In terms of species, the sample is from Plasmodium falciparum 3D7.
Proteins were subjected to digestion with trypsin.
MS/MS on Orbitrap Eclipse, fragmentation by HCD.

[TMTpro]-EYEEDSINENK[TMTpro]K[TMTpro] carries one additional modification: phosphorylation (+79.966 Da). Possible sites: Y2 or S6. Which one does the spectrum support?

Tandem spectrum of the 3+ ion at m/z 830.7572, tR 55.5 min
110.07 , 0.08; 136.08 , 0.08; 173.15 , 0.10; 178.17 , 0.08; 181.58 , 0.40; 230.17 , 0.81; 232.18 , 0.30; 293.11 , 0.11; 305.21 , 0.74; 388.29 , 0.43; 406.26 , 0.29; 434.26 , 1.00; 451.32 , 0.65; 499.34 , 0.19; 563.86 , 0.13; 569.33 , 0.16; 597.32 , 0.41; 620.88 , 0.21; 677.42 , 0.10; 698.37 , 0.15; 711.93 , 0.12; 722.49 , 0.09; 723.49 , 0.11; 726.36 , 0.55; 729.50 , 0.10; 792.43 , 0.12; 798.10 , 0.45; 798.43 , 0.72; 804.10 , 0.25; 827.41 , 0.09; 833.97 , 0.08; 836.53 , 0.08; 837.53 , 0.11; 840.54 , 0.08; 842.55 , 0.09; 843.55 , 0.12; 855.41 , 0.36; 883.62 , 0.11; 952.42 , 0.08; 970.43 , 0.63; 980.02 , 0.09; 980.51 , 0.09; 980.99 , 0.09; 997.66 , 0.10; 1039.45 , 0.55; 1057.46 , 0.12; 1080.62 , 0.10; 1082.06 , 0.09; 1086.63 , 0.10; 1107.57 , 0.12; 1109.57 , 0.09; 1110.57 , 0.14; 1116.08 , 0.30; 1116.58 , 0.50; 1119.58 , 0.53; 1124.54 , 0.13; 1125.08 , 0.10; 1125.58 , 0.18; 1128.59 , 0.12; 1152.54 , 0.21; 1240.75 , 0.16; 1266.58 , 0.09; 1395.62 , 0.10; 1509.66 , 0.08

The site is S6, and the peptide is written [TMTpro]-EYEEDS[Phospho]INENK[TMTpro]K[TMTpro]. The signal assigned to b2 at 597.32, b3 at 726.36 and b5 at 970.43 is compatible with S6 and not with Y2.

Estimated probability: 99%
Fragment matches: 136.08 -> imm(Y); 293.11 -> int(YE); 305.21 -> tag ion; 406.26 -> a1; 434.26 -> b1; 451.32 -> y1; 499.34 -> y3^2; 563.86 -> y4^2; 569.33 -> a2; 597.32 -> b2; 620.88 -> y5^2; 677.42 -> y6^2; 698.37 -> a3; 711.93 -> y7-H3PO4^2; 726.36 -> b3; 798.10 -> precursor-H3PO4^3; 798.43 -> precursor-H3PO4^3 13C; 827.41 -> a4; 833.97 -> y9-H3PO4^2; 855.41 -> b4; 883.62 -> y2; 952.42 -> b5-H2O; 970.43 -> b5; 980.02 -> y11-H3PO4^2; 997.66 -> y3; 1039.45 -> b6-H3PO4; 1152.54 -> b7-H3PO4; 1240.75 -> y5; 1266.58 -> b8-H3PO4; 1395.62 -> b9-H3PO4; 1509.66 -> b10-H3PO4